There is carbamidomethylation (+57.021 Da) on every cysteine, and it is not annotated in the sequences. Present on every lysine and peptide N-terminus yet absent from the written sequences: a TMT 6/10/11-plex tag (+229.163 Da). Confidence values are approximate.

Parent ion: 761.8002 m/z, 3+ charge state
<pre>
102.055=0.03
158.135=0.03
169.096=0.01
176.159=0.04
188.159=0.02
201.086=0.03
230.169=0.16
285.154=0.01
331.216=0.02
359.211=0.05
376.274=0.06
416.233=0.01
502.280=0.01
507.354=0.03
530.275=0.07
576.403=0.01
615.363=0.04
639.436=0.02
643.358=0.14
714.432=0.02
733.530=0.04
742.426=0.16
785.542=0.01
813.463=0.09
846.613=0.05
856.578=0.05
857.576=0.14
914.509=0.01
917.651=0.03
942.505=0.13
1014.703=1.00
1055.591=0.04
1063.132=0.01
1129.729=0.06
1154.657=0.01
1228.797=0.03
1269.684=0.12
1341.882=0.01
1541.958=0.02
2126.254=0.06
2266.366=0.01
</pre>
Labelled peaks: immonium E 102.055, int. PA 169.096, int. AE 201.086, tag ion 230.169, int. GNL 285.154, a_1 331.216, b_1 359.211, y_1 376.274, b_2 416.233, a_3 502.280, b_3 530.275, a_4 615.363, int. PALK 639.436, b_4 643.358, a_5 714.432, y_2 733.530, b_5 742.426, b_6 813.463, y_3 846.613, a_7 914.509, y_4 917.651, b_7 942.505, y_5 1014.703, b_8 1055.591, y_6 1129.729, b_9 1154.657, y_7 1228.797, b_10 1269.684, y_8 1341.882, y_10 1541.958
Sequence: EGNLVAEIVDPALKK
Reliability: confident
Other contenders: -
Calculated mass: 2282.3818 Da | Cleavages seen: 14 of 14 | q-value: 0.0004 | Species: Nematostella vectensis | Observed mass: 2282.379 Da | Residues whose order the peaks leave open: none

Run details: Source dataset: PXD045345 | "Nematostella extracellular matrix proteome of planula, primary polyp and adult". Organism(s): Nematostella vectensis. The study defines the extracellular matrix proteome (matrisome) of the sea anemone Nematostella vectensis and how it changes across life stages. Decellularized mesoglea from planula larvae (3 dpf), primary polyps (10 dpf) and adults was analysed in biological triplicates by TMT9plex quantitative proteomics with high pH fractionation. Conditions of this sample: material: decellularized mesoglea (extracellular matrix). enzyme=trypsin. MS used: Q Exactive.